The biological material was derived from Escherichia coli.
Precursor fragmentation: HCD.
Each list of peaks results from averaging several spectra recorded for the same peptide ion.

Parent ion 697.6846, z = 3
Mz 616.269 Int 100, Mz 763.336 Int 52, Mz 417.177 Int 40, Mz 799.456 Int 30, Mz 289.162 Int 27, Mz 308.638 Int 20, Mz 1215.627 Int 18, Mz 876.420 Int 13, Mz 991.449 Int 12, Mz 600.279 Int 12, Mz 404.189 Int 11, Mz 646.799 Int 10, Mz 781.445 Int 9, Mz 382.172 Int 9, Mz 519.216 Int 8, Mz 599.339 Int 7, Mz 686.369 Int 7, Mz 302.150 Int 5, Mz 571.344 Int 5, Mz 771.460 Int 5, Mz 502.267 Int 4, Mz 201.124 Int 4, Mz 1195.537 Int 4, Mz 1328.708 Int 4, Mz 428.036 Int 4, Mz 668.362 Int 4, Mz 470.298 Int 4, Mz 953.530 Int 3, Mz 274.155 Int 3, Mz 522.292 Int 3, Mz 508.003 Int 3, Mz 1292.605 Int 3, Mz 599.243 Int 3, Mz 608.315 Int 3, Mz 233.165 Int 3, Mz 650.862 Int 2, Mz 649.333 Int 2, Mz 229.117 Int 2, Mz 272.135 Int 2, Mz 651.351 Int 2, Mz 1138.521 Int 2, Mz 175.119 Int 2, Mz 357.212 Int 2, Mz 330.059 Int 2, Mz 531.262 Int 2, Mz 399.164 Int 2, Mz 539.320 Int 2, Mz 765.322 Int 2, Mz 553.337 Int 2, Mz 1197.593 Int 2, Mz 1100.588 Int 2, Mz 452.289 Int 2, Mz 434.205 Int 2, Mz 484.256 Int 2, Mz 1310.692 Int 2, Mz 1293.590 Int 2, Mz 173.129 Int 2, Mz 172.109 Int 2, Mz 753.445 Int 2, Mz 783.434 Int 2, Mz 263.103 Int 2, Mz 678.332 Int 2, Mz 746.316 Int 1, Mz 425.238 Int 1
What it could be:
- LDKLESIPGFDIFPDDNR	0.99
Mods: none | Elemental formula: C94H143N23O31 | Calculated mass: 2090.0320 Da | Share of listed intensity explained: 86% | Cleavages seen: 16 of 17
Labelled peaks:
175.119 y1
289.162 y2
404.189 y3
519.216 y4
616.269 y5
308.638 y5²⁺
763.336 y6
382.172 y6²⁺
876.420 y7
991.449 y8
1138.521 y9
1195.537 y10
646.799 y11²⁺
229.117 b2
357.212 b3
470.298 b4
599.339 b5
686.369 b6
799.456 b7
953.530 b9
1100.588 b10
1215.627 b11
608.315 b11²⁺
1328.708 b12
272.135 y2-NH3
599.243 y5-NH3
746.316 y6-NH3
452.289 b4-H2O
668.362 b6-H2O
781.445 b7-H2O
1310.692 b12-H2O
201.124 a2
571.344 a5
771.460 a7
263.103 internal FD
302.150 internal PGF
417.177 internal PGFD